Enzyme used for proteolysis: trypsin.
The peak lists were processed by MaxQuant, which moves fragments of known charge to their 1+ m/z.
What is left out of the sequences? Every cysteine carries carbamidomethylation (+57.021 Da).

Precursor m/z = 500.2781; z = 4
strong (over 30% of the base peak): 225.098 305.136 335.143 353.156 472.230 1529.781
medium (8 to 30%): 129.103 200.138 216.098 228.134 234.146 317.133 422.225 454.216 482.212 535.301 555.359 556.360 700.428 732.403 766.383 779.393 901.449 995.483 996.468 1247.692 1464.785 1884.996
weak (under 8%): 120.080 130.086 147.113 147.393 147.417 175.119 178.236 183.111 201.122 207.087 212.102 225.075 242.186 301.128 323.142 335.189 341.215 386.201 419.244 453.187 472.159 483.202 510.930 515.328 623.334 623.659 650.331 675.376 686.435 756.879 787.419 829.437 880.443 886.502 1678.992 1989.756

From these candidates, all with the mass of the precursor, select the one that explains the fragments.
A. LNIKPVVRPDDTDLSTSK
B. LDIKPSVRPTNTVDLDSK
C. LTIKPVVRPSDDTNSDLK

The peptide is LNIKPVVRPDDTDLSTSK (A). Match counts for b and y ions: 13 for A, 4 for B and 2 for C.

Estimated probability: 99%
Peak labels:
m/z 129.103: y1-H2O
m/z 130.086: y1-NH3
m/z 147.113: y1
m/z 200.138: a2
m/z 228.134: b2
m/z 234.146: y2
m/z 335.189: y3
m/z 341.215: b3
m/z 422.225: y4
m/z 482.212: y9-H2O²⁺
m/z 535.301: y5
m/z 650.331: y6
m/z 732.403: b13²⁺
m/z 756.879: y14-NH3²⁺
m/z 829.437: y15²⁺
m/z 1247.692: b11
m/z 1529.781: y14
m/z 1884.996: y17